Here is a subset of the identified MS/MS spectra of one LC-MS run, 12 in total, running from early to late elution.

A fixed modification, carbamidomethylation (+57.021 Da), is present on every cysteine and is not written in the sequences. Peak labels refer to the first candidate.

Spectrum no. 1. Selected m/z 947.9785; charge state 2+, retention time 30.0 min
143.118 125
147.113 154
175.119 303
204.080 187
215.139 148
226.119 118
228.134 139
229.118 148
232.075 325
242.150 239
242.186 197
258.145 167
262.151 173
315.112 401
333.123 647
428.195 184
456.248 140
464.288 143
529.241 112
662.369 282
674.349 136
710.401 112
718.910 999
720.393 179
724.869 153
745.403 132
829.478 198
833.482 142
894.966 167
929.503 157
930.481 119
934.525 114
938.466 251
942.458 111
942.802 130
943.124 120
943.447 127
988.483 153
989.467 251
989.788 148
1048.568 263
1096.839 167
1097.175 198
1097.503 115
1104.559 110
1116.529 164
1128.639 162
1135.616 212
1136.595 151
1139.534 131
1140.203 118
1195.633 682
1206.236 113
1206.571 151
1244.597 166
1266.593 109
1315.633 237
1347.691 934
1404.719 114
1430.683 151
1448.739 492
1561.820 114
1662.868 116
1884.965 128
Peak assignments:
  147.113 y1
  204.080 a2
  232.075 b2
  242.186 y2-18
  315.112 b3-18
  333.123 b3
  428.195 b4-18
  464.288 y4
  529.241 b5-18
  674.349 y12(2+)
  724.869 y13(2+)
  938.466 p-18(2+)
  1135.616 y10
  1347.691 y12
  1448.739 y13
  1561.820 y14
  1662.868 y15
Suggested sequence: CATITPDEGRVTEFGLK picked at isotope +1
Conf.: high

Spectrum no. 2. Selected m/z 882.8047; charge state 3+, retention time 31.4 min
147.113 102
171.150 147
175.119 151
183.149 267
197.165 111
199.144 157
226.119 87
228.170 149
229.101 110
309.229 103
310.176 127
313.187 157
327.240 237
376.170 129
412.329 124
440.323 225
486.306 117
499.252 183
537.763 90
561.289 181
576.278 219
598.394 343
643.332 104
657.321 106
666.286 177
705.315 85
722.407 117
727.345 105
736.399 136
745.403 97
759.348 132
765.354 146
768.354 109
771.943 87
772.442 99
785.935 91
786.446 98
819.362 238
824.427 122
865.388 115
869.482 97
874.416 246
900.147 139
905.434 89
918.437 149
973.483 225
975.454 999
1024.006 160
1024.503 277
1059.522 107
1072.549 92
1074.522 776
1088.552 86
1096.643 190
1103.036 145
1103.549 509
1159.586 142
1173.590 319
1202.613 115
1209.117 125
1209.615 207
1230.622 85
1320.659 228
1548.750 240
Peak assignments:
  147.113 y1
  171.150 int. VV-28
  199.144 int. VV
  228.170 b2
  229.101 int. PM
  309.229 b3-18
  310.176 y2
  313.187 int. PSK
  327.240 b3
  376.170 int. PMF
  412.329 a4
  440.323 b4
  499.252 int. PSKDA
  537.763 y9(2+)
  576.278 y4
  598.394 b6
  705.315 y5
  736.399 b14(2+)
  785.935 b15(2+)
  819.362 y6
  918.437 y7
  975.454 y8
  1024.006 y18(2+)
  1024.503 y18(2+) 13C
  1059.522 y19(2+)
  1074.522 y9
  1096.643 b11
  1103.036 y20(2+)
  1159.586 y21(2+)
  1173.590 y10
  1209.117 y22(2+)
  1209.615 y22(2+) 13C
  1320.659 y11
  1548.750 y13
Suggested sequence: KVVISAPSKDAPMFVVGVNEHEYK picked at isotope +2
Conf.: very high

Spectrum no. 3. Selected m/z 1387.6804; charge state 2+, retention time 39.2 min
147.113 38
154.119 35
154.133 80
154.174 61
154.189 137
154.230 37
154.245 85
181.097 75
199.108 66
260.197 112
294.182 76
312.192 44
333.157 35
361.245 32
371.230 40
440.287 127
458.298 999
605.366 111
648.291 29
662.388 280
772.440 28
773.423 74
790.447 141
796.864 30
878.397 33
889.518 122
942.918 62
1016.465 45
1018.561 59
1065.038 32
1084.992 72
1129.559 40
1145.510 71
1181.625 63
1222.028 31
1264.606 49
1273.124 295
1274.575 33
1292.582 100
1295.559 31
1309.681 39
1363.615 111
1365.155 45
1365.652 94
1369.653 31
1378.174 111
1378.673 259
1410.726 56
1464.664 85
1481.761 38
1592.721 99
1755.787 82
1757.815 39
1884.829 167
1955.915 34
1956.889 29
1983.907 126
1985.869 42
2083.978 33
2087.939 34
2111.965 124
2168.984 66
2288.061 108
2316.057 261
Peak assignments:
  147.113 y1
  181.097 int. PT-18
  199.108 int. PT
  260.197 y2
  294.182 int. PTI-18
  312.192 int. PTI
  333.157 int. QGF
  361.245 y3
  440.287 y4-18
  458.298 y4
  605.366 y5
  662.388 y6
  772.440 y7-18
  773.423 y7-17
  790.447 y7
  796.864 b14(2+)
  878.397 b15(2+)
  889.518 y8
  942.918 b16(2+)
  1016.465 b9
  1018.561 y9
  1065.038 y18(2+)
  1084.992 b19(2+)
  1129.559 y19(2+)
  1145.510 b10
  1181.625 y10
  1264.606 y22-17(2+)
  1273.124 y22(2+)
  1274.575 b11-18
  1292.582 b11
  1309.681 y11
  1363.615 b12
  1378.174 p-18(2+)
  1378.673 p-18(2+) 13C
  1410.726 y12
  1464.664 b13
  1481.761 y13
  1592.721 b14
  1755.787 b15
  1884.829 b16
  1983.907 b17
  2111.965 b18
  2168.984 b19
  2288.061 a20
  2316.057 b20
Suggested sequence: IDASEETNREFATQYEVQGFPTIK picked at isotope +1
Conf.: very high

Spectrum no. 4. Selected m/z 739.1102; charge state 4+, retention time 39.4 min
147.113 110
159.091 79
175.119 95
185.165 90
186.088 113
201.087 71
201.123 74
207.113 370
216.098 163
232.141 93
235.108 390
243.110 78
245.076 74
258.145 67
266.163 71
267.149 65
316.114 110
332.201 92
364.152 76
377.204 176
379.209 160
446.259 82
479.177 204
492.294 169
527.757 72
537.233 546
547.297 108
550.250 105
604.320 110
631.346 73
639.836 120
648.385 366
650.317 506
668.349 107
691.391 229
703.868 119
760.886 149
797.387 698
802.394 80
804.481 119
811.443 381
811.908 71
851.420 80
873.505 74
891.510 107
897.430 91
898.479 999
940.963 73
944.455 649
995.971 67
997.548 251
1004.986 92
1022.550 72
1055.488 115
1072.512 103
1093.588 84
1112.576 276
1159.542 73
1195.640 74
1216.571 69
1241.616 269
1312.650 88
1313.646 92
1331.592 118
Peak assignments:
  147.113 y1
  186.088 int. AN
  201.123 int. LS
  216.098 int. NT
  243.110 int. NAG
  258.145 y2-18
  266.163 b2
  377.204 y3
  446.259 b9(2+)
  527.757 y8-18(2+)
  537.233 y4
  547.297 b11(2+)
  604.320 b12(2+)
  639.836 b13(2+)
  650.317 y5
  668.349 b14(2+)
  691.391 b7
  703.868 b15(2+)
  760.886 b16(2+)
  797.387 y6
  804.481 b8
  873.505 b9-18
  891.510 b9
  897.430 b19(2+)
  940.963 b20(2+)
  944.455 y7
  995.971 b21-18(2+)
  1004.986 b21(2+)
  1022.550 b10
  1055.488 y8-17
  1072.512 y8
  1093.588 b11
  1159.542 y9
  1216.571 y10
  1331.592 y11
Suggested sequence: KHTGPGILSMANAGANTN[+0.9840]GSQFFICTEK picked at isotope +1
Conf.: high

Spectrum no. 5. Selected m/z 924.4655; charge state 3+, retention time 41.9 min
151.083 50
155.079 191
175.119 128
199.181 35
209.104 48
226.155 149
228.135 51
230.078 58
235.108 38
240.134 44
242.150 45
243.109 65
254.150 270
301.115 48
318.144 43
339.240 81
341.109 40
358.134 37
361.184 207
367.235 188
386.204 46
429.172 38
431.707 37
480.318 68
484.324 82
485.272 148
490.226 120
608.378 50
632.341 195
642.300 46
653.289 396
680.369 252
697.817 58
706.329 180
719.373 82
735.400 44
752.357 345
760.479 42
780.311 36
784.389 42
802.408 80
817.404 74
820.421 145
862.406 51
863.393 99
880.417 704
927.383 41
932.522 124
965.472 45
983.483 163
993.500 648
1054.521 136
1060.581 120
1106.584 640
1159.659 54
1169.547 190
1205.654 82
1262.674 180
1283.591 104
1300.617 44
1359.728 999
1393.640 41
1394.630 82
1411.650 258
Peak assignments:
  175.119 y1
  228.135 int. QV
  230.078 int. DN
  235.108 int. FS
  240.134 b2-18
  242.150 int. IQ
  243.109 int. NQ
  254.150 int. PGV
  301.115 int. ADN
  318.144 y5-18(2+)
  358.134 int. DNQ
  361.184 y3
  367.235 int. PGVL
  386.204 b3
  429.172 int. ADNQ
  431.707 y7-18(2+)
  480.318 int. PGVLI
  485.272 b4
  490.226 y4
  608.378 int. PGVLIQ
  632.341 b5
  642.300 b11(2+)
  653.289 y5
  680.369 y12(2+)
  697.817 b12-17(2+)
  706.329 b12(2+)
  719.373 b6
  752.357 y6
  802.408 b7-18
  820.421 b7
  862.406 y7-18
  863.393 y7-17
  880.417 y7
  965.472 b8-18
  983.483 b8
  993.500 y8
  1054.521 b9
  1106.584 y9
  1169.547 b10
  1205.654 y10
  1262.674 y11
  1283.591 b11
  1359.728 y12
  1393.640 b12-18
  1394.630 b12-17
  1411.650 b12
Suggested sequence: KEQVFSTYADNQPGVLIQVYEGER picked at isotope +1
Conf.: very high

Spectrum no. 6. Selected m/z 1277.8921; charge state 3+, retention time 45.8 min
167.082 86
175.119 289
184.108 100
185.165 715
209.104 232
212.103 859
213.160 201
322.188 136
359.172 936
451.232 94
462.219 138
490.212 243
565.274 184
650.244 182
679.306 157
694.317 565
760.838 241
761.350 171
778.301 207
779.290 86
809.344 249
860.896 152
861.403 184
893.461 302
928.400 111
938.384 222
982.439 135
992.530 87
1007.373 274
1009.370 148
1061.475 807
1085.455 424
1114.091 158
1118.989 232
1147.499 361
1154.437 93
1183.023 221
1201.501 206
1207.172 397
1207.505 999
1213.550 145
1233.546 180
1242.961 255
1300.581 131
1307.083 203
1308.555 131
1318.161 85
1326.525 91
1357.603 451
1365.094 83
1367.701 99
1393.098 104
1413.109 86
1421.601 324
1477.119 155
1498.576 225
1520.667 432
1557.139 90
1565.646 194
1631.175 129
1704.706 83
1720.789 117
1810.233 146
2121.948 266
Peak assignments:
  175.119 y1
  184.108 int. PN-28
  185.165 a2
  212.103 int. PN
  213.160 b2
  359.172 int. PNF
  451.232 y3
  490.212 int. PNFM
  565.274 y4
  650.244 int. PNFMC
  679.306 y11(2+)
  694.317 y5
  760.838 y12(2+)
  778.301 int. PNFMCQ
  809.344 y6
  860.896 y14(2+)
  861.403 y14(2+) 13C
  938.384 y7
  982.439 y17(2+)
  1061.475 y19(2+)
  1085.455 y8
  1118.989 y20(2+)
  1147.499 y21(2+)
  1183.023 y22(2+)
  1207.172 y33(3+)
  1207.505 y33(3+) 13C
  1213.550 y9
  1233.546 y23(2+)
  1300.581 y10
  1307.083 y24(2+)
  1357.603 y11
  1365.094 b27-18(2+)
  1393.098 y26(2+)
  1413.109 y27-17(2+)
  1421.601 y27(2+)
  1477.119 y28-17(2+)
  1520.667 y12
  1557.139 y29-17(2+)
  1565.646 y29(2+)
  1631.175 y30(2+)
  1704.706 y31(2+)
  1720.789 y14
  2121.948 y19
Suggested sequence: VIPNFMCQGGDFTAGN[+0.9840]GTGGESIYGSKFEDENFER
Conf.: very high

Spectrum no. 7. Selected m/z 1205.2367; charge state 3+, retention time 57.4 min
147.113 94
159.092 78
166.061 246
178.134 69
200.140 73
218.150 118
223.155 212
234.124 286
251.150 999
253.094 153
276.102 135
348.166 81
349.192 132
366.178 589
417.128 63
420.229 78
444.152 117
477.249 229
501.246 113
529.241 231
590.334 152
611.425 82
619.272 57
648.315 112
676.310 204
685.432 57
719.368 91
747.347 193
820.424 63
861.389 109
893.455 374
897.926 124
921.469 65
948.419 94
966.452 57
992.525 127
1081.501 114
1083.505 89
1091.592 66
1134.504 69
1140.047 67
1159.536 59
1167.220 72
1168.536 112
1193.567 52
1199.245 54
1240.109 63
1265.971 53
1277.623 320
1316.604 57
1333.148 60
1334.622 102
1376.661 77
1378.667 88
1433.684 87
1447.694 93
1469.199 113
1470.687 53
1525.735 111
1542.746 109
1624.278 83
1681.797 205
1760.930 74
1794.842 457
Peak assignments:
  147.113 y1
  159.092 W immonium
  200.140 y2-18
  218.150 y2
  223.155 a2
  251.150 b2
  253.094 int. HD
  348.166 b3-18
  349.192 y3
  366.178 b3
  420.229 y4
  477.249 y5
  501.246 a4
  529.241 b4
  590.334 y6
  648.315 a5
  676.310 b5
  747.347 b6
  820.424 y8
  861.389 b7
  897.926 y17(2+)
  921.469 y9
  948.419 b8
  966.452 y18(2+)
  1081.501 y10
  1083.505 y20(2+)
  1134.504 b9
  1140.047 y21(2+)
  1159.536 b20-18(2+)
  1168.536 b20(2+)
  1240.109 y23(2+)
  1277.623 y12
  1316.604 b11-18
  1333.148 y24(2+)
  1334.622 b11
  1376.661 y25(2+)
  1378.667 y13
  1433.684 y26(2+)
  1447.694 b12
  1469.199 y27(2+)
  1525.735 y14
  1542.746 y28(2+)
  1624.278 y29(2+)
  1681.797 b14
  1794.842 y17
Suggested sequence: LHDYFANSWTVLFSHPGDFTPVCTTELGAMAK picked at isotope +1
Conf.: very high

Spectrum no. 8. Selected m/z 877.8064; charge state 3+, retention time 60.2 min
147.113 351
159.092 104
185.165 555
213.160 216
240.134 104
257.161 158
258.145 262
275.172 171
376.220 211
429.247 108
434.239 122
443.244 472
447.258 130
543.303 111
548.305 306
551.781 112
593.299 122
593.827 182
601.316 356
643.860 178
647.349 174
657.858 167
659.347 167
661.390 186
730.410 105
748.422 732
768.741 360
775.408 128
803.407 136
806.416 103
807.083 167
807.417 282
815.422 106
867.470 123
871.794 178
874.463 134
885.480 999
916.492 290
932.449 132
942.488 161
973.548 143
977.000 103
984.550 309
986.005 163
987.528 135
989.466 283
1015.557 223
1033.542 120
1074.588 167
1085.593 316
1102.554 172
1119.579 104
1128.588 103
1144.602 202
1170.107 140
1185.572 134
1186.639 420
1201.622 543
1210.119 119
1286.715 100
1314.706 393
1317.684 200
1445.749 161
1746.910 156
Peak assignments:
  147.113 y1
  185.165 a2
  213.160 b2
  257.161 y2-18
  258.145 y2-17
  275.172 y2
  376.220 y3
  429.247 y4-18
  434.239 y8-18(2+)
  443.244 y8(2+)
  447.258 y4
  543.303 y10(2+)
  548.305 y5
  593.827 y11(2+)
  601.316 b11(2+)
  657.858 b12(2+)
  659.347 y12(2+)
  661.390 y6
  730.410 y7-18
  748.422 y7
  768.741 y21(3+)
  775.408 a7
  803.407 b7
  807.083 y22(3+)
  807.417 y22(3+) 13C
  815.422 b15-18(2+)
  867.470 y8-18
  871.794 p-18(3+)
  885.480 y8
  916.492 b8
  942.488 b17(2+)
  977.000 b18-18(2+)
  984.550 y9
  986.005 b18(2+)
  1015.557 b9
  1033.542 b19-18(2+)
  1085.593 y10
  1119.579 b21-18(2+)
  1128.588 b21(2+)
  1144.602 b10
  1170.107 b22-18(2+)
  1186.639 y11
  1201.622 b11
  1210.119 y22(2+)
  1286.715 a12
  1314.706 b12
  1317.684 y12
  1445.749 b13
  1746.910 b16
Suggested sequence: VIN[+0.9840]DRFGIVEGLMTTVHSITATQK
Conf.: high

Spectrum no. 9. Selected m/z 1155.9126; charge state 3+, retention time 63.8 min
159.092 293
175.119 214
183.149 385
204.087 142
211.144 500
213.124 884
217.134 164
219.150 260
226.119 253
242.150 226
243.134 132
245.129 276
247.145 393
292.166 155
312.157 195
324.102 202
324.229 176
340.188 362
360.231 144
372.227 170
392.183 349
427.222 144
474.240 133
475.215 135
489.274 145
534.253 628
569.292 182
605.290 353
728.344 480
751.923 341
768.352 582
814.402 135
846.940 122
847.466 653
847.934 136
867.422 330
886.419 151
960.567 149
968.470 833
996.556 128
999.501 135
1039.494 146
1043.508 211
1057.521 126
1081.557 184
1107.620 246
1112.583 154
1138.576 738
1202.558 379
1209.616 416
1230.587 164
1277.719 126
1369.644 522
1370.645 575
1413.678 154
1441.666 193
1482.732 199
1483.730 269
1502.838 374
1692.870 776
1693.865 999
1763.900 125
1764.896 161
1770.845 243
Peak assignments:
  175.119 y1
  242.150 int. AGI
  312.157 int. PVD
  324.102 b2
  324.229 int. PLL
  340.188 int. PLE
  427.222 int. PLES
  534.253 y4
  569.292 int. PLESAA
  605.290 y5
  728.344 b5
  768.352 y6
  846.940 y15(2+)
  867.422 y7
  968.470 y8
  1039.494 b8
  1081.557 y9
  1138.576 y10
  1202.558 b9
  1209.616 y11
  1369.644 y12
  1370.645 y12 13C
  1482.732 y13
  1483.730 y13 13C
  1692.870 y15
  1693.865 y15 13C
  1763.900 y16
  1764.896 y16 13C
  1770.845 b15
Suggested sequence: YCYKIPVDYPLESAAPLLCAGITVYAPMMR picked at isotope +3
Conf.: very high

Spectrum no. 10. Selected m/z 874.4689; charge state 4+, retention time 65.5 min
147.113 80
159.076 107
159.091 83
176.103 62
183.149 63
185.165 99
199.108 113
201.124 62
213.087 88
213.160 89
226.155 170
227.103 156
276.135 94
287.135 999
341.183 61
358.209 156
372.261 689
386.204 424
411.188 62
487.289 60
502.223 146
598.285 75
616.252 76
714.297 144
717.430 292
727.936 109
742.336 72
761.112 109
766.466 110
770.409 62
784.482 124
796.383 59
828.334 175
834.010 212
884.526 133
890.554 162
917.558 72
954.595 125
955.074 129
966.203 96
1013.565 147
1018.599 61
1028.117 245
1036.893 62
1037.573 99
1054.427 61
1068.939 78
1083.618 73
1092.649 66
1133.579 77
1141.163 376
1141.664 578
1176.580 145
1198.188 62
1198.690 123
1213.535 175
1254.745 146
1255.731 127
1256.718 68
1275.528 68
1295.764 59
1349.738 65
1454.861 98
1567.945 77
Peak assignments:
  147.113 y1
  159.076 b2
  185.165 int. IV-28
  199.108 int. PT
  201.124 int. LS
  213.087 int. PD
  213.160 int. IV
  226.155 int. PK
  227.103 int. PE
  276.135 int. FQ
  287.135 b3
  341.183 int. DPK
  358.209 a4
  372.261 y3
  386.204 b4
  411.188 int. PDPT
  487.289 y4
  598.285 b6
  727.936 y13(2+)
  761.112 y20(3+)
  784.482 y14(2+)
  796.383 b8
  834.010 y15(2+)
  884.526 y8
  890.554 y16(2+)
  966.203 y26(3+)
  1013.565 y9
  1028.117 y18(2+)
  1036.893 y28(3+)
  1141.163 y20(2+)
  1141.664 y10
  1198.188 y21(2+)
  1198.690 y21(2+) 13C
  1213.535 b12
  1254.745 y11
  1349.738 y24(2+)
  1454.861 y13
  1567.945 y14
Suggested sequence: TGQVPDPTSTDNPEFQIVLSIIKEGLQVDPKK picked at isotope +1
Conf.: very high

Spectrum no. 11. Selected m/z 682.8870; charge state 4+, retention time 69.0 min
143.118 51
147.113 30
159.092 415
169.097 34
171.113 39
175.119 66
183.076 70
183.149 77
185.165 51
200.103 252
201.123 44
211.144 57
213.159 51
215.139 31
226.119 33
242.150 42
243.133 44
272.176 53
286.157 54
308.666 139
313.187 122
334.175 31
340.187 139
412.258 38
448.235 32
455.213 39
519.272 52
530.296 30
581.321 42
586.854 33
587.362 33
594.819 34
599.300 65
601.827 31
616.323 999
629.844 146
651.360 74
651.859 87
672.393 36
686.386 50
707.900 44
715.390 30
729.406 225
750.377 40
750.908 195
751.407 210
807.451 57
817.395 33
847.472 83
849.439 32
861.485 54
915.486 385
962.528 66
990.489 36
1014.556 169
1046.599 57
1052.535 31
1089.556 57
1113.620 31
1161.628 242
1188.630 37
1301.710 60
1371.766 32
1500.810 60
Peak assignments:
  159.092 W immonium
  169.097 int. PA
  175.119 y1
  183.076 b2-17
  183.149 int. PI-28
  185.165 int. LV-28
  200.103 b2
  211.144 int. PI
  213.159 int. LV
  215.139 int. IE-28
  242.150 int. QL
  243.133 int. IE
  286.157 int. VW
  308.666 y5(2+)
  313.187 b3
  340.187 int. PIE
  412.258 b4
  448.235 y3
  455.213 int. DPIE
  519.272 y4
  581.321 b11(2+)
  599.300 y5-17
  616.323 y5
  629.844 b12(2+)
  686.386 b13(2+)
  729.406 y6
  750.908 b14(2+)
  751.407 b14(2+) 13C
  807.451 b15(2+)
  915.486 y7
  1014.556 y8
  1046.599 b10
  1113.620 y9
  1161.628 b11
  1371.766 b13
  1500.810 b14
Suggested sequence: AQLVVIAHDVDPIELVVWLPALCR picked at isotope +2
Conf.: very high

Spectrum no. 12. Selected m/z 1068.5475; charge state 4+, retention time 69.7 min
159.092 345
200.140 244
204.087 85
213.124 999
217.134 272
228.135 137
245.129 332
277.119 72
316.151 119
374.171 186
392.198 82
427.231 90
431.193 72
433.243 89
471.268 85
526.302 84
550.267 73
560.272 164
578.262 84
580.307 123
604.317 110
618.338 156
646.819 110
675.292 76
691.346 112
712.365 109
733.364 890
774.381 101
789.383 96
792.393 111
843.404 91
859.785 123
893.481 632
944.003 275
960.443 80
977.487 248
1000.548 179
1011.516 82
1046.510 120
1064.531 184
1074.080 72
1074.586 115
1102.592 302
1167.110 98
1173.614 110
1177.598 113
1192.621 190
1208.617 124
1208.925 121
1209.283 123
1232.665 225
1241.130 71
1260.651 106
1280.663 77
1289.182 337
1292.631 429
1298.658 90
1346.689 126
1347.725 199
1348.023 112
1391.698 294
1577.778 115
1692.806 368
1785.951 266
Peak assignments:
  159.092 W immonium
  200.140 y2-18
  217.134 int. PF-28
  245.129 int. PF
  277.119 int. FE
  316.151 int. SLD
  374.171 int. PFE
  431.193 int. PFEG
  433.243 y4
  471.268 b4
  560.272 int. PFSLD
  578.262 int. PFEGF
  580.307 y5
  618.338 b5
  646.819 b11(2+)
  691.346 int. PFEGFL
  733.364 b6
  859.785 y25(3+)
  893.481 y18(2+)
  944.003 y19(2+)
  977.487 b8
  1000.548 y20(2+)
  1046.510 b9-18
  1074.080 y21(2+)
  1074.586 y21(2+) 13C
  1102.592 y22(2+)
  1167.110 y23(2+)
  1177.598 b10
  1232.665 y12
  1280.663 y25-17(2+)
  1289.182 y25(2+)
  1292.631 b11
  1346.689 y26(2+)
  1391.698 b12
  1577.778 b13
  1692.806 b14
  1785.951 y18
Suggested sequence: RTNVFDPFSLDVWDPFEGFLTPGLTNAPAKDVAAFTNAK picked at isotope +2
Conf.: very high

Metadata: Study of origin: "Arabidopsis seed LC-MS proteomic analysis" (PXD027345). The sample under study is from Arabidopsis thaliana. Recorded for this sample: strain: Columbia-0; material: germinating seeds; genotype: wild type; extract: total protein, chloroform/methanol precipitation, tryptic digest. Proteins were subjected to digestion with trypsin. Spectra were recorded on Q Exactive HF using HCD fragmentation.